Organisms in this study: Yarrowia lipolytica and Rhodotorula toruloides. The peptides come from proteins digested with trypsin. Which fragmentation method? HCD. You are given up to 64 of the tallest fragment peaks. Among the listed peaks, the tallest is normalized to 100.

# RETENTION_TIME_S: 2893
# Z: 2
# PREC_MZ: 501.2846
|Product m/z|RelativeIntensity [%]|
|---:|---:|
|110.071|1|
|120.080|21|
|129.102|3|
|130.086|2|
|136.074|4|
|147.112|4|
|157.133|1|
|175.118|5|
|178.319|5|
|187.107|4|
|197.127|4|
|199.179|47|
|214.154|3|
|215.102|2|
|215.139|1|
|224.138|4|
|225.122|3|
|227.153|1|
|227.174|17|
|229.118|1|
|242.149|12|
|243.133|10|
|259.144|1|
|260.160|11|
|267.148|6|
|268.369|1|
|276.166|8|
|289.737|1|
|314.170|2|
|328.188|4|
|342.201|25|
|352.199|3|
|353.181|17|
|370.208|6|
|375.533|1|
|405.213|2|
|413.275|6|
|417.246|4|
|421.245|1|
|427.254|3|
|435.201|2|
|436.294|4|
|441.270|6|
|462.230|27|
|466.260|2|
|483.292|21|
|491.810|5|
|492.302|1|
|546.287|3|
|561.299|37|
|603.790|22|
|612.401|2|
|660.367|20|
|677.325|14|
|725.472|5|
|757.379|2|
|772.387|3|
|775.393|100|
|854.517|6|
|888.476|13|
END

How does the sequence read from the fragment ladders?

Taking the precursor at m/z 501.2846 with its charge of 2+, we get a neutral mass of 1000.555 Da.

y series (read from the C-terminus; start 19.018, water plus a proton):
y1 175.118: +156.100 = R
y2 276.166: +101.048 = T
y3 405.213: +129.047 = E
y4 462.230: +57.017 = G
y5 561.299: +99.069 = V
y6 660.367: +99.068 = V
y7 775.393: +115.026 = D
y8 888.476: +113.083 = L/I
Step from the last y ion to MH+: 113.09 = L/I

b-ion ladder, read starting at the N-terminus, from a single proton (1.007):
b2 227.174: +226.167 = maybe L/I + L/I
b3 342.201: +115.027 = D
b4 441.270: +99.069 = V

Match = LLDVVGETR, mass (calc.) = 1000.555 Da. Note that the steps do not separate L from I.

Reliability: 0.99
Peak assignments: y1 175.118; y2 276.166; y3 405.213; y4 462.230; y5 561.299; y6 660.367; y7 775.393; y8 888.476; b2 227.174; b3 342.201; b4 441.270; y7-H2O 757.379; a2 199.179; a4 413.275; DV-CO internal 187.107; DV internal 215.102; LD internal 229.118; DVV internal 314.170; LDV internal 328.188; LDVV internal 427.254